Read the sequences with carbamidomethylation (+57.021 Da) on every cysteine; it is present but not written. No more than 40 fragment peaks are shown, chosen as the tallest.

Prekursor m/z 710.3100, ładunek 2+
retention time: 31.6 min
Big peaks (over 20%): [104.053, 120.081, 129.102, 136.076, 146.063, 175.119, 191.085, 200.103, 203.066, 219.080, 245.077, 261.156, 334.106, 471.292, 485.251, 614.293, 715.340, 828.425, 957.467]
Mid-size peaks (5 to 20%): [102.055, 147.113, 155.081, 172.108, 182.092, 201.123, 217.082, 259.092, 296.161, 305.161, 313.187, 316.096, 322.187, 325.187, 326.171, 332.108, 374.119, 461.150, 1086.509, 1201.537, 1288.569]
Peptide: MSDEELTEYFR (0.99)
Modifications: none
Matched intensity: 73%
Bonds covered: 10 of 10
Observed mass: 1418.605 Da
Annotation: 175.119 [y1 +R]; 322.187 [y2 +F]; 485.251 [y3 +Y]; 614.293 [y4 +E]; 715.340 [y5 +T]; 828.425 [y6 +L]; 957.467 [y7 +E]; 1086.509 [y8 +E]; 1201.537 [y9 +D]; 1288.569 [y10 +S]; 219.080 [b2 +MS]; 334.106 [b3 +D]; 305.161 [y2-17]; 316.096 [b3-18]; 191.085 [a2]; 203.066 [internal-SD]; 217.082 [internal-DE-28]; 245.077 [internal-DE]; 259.092 [internal-EE]; 332.108 [internal-SDE]; 374.119 [internal-DEE]; 461.150 [internal-SDEE]; 102.055 [imm E]; 104.053 [imm M]; 120.081 [imm F]; 136.076 [imm Y]

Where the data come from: Proteins were cut into peptides with trypsin. The peptide ions were fragmented by HCD; the mass spectrometer was Q Exactive.